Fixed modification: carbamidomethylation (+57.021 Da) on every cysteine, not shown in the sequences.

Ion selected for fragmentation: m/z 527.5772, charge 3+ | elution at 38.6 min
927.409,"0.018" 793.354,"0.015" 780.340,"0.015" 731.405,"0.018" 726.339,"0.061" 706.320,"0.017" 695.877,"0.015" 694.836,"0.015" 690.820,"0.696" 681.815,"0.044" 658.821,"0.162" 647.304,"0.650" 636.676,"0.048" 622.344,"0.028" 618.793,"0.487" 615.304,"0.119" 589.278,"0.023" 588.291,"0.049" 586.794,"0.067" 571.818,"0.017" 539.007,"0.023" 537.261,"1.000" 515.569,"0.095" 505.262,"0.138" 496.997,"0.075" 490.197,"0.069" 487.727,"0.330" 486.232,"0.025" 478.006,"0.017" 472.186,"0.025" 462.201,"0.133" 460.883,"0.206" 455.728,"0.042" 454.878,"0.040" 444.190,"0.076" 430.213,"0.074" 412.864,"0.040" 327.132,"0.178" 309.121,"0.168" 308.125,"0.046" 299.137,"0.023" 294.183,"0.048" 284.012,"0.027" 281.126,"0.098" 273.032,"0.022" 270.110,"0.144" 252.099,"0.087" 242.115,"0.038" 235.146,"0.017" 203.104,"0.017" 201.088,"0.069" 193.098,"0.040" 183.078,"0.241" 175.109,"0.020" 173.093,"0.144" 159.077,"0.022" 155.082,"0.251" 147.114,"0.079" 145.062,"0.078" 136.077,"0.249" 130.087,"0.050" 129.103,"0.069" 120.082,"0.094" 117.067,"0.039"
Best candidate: EASGYVDRDM(+15.99)FFK
Confidence in the match: confident, 99%
Competing matches: none
Molecular formula: C70H101N17O23S; Protein match: EF-hand domain-containing protein 1 (EFHC1, Q5JVL4); Neutral mass: 1579.710 Da
Annotation: y1 +K = 147.114 | y2 +F = 294.183 | y4 +M(+15.99)F = 588.291 | y6^2+ +RD = 430.213 | y7^2+ +D = 487.727 | y8^2+ +V = 537.261 | y9^2+ +Y = 618.793 | y10^2+ +G = 647.304 | y11^2+ +S = 690.820 | y11^3+ = 460.883 | y12^2+ +A = 726.339 | b2 +EA = 201.088 | y1-H2O = 129.103 | y1-NH3 = 130.087 | y7-CH4SO^2+ = 455.728 | y8-CH4SO^2+ = 505.262 | y9-CH4SO^2+ = 586.794 | y10-CH4SO^2+ = 615.304 | y11-CH4SO^2+ = 658.821 | y11-H2O^2+ = 681.815 | b2-H2O = 183.078 | b3-H2O = 270.110 | b4-H2O = 327.132 | b5-H2O = 490.197 | a2 = 173.093 | int. SG-CO = 117.067 | int. SG = 145.062 | int. AS = 159.077 | int. SGY = 308.125 | int. VDRD = 486.232 | F immonium = 120.082 | Y immonium = 136.077

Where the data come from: Taxon: Homo sapiens. The digest was prepared with trypsin. The data were collected using HCD fragmentation.